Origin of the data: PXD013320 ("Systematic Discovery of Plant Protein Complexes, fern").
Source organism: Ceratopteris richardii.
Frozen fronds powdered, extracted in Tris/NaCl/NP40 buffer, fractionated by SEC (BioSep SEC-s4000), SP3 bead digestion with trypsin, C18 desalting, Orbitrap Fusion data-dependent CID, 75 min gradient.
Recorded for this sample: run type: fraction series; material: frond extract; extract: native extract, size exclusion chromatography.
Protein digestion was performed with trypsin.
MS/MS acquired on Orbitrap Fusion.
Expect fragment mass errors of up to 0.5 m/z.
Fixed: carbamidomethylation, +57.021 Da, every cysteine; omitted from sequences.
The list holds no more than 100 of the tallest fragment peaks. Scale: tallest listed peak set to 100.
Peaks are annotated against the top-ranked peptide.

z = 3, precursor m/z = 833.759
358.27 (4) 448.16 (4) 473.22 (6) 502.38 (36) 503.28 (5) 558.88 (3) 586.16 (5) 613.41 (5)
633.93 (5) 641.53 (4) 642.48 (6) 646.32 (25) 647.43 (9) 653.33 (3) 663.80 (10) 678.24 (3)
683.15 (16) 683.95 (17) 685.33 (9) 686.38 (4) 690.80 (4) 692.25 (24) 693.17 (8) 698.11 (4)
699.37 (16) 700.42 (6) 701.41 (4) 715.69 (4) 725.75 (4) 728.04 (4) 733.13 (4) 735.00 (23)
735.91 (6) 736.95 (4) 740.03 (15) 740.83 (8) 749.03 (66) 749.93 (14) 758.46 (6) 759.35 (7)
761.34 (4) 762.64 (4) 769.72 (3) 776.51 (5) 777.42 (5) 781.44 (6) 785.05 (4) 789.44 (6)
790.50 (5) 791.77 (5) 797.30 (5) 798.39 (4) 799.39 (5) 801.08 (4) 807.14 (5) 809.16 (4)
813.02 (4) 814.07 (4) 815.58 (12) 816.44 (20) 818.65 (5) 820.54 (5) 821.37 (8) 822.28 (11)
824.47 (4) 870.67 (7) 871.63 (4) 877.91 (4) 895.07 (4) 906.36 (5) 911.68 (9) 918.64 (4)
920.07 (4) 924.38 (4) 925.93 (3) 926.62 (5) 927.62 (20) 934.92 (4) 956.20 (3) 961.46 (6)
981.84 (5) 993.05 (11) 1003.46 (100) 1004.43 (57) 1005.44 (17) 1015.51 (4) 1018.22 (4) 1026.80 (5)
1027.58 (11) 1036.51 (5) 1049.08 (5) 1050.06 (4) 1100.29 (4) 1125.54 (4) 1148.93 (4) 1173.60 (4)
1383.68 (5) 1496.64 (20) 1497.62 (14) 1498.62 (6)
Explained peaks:
y4 448.16
y6 646.32
y7 759.35
y8 906.36
y9 1003.46
y9++ 502.38
y11 1173.60
b12++ 663.80
b13 1383.68
b13++ 692.25
b14 1496.64
b14++ 749.03
b17++ 927.62
b13-H2O++ 683.15
b14-H2O++ 740.03
y6 isotope 647.43
y9 isotope 1004.43
b14 isotope 1497.62
Rank 1: AEEALHDFVNVTGIPFLPTPM[Oxidation]GK, 0.99
PTMs: oxidation on M21
Formula: C114H175N27O34S
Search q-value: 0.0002
From protein: 2-hydroxyacyl-CoA lyase (KP509_25G075700, A0A8T2RUJ0)
Taxon: Ceratopteris richardii
Residues whose order the peaks leave open: A1-T12, P18-T19, P20-K23